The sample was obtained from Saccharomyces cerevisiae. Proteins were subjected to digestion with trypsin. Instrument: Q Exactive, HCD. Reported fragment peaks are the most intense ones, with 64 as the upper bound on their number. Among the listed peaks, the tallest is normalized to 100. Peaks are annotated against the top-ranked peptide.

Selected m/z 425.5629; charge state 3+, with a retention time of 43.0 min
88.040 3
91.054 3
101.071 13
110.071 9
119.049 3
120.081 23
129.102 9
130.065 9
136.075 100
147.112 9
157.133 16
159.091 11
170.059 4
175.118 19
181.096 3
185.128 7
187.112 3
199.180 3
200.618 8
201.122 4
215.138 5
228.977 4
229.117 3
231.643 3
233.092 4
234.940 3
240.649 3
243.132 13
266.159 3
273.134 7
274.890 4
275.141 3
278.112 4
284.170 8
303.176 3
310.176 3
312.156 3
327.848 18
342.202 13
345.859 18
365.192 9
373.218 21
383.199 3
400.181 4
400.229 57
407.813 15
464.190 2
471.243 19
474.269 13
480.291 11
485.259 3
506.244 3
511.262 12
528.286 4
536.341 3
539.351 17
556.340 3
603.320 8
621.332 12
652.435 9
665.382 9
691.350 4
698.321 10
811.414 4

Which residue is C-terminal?
R, arginine.

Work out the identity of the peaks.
{"y1 +R": 175.118, "y2 +Q": 303.176, "y3 +P": 400.229, "y3²⁺": 200.618, "y4 +Q": 528.286, "y5 +Y": 691.350, "b2 +IE": 243.132, "b3 +V": 342.202, "b4 +E": 471.243, "y3-NH3": 383.199, "y4-NH3": 511.262, "a2": 215.138, "int. EV-CO": 201.122, "int. EV": 229.117, "Q immonium": 101.071, "Y immonium": 136.075}

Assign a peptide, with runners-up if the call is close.
* IEVEIYQPQR | near certain
Apparently also in the isolation window: KPISLIFTPTR (3+), giving y3 373.218, y4 474.269, b5 539.351, y5 621.332, b6 652.435